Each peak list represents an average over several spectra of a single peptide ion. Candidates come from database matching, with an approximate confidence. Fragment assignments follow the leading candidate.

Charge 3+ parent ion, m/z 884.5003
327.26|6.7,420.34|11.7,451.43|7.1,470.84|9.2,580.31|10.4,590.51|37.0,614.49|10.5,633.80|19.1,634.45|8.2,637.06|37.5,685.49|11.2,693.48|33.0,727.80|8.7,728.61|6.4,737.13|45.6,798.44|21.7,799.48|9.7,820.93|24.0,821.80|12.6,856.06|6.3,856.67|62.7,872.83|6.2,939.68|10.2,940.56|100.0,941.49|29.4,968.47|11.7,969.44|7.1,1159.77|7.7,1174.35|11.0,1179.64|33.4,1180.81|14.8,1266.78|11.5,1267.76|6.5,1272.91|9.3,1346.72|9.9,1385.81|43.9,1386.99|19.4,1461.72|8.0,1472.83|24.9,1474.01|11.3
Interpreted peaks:
451.43,y(1) +K[iTRAQ8plex]
614.49,y(2) +Y
685.49,y(3) +A
940.56,y(6) +PSA
470.84,y(6)++
1179.64,y(9) +PAA
590.51,y(9)++
1266.78,y(10) +S
633.80,y(10)++
1159.77,b(8)
580.31,b(8)++
637.06,b(9)++ +L
1385.81,b(10) +I
693.48,b(10)++
1472.83,b(11) +S
737.13,b(11)++
820.93,b(13)++ +PA
856.67,b(14)++ +A
939.68,b(16)-H2O++
941.49,y(6) 13C
1180.81,y(9) 13C
1267.76,y(10) 13C
1386.99,b(10) 13C
1474.01,b(11) 13C
Suggested sequence: [iTRAQ8plex]-AALEQNDILISPAAPSAAYK[iTRAQ8plex] (0.90)
Modifications: an iTRAQ 8-plex tag on the N-terminus and an iTRAQ 8-plex tag on K20; Elemental formula: C105[13C]14H195N29[15N]2O36; Monoisotopic mass: 2650.4791 Da; Bond coverage: 9 of 19; Source protein: Glutamyl-tRNA(Gln) amidotransferase subunit A, chloroplastic/mitochondrial (GATA, Q9LI77); Position in protein: 434-453; Residues whose order the peaks leave open: A1-I8, P12-A13, P15-A17

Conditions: Sample organism: Arabidopsis thaliana. Fragmentation: CID. Fragment masses are of low resolution, good to about 0.5 m/z.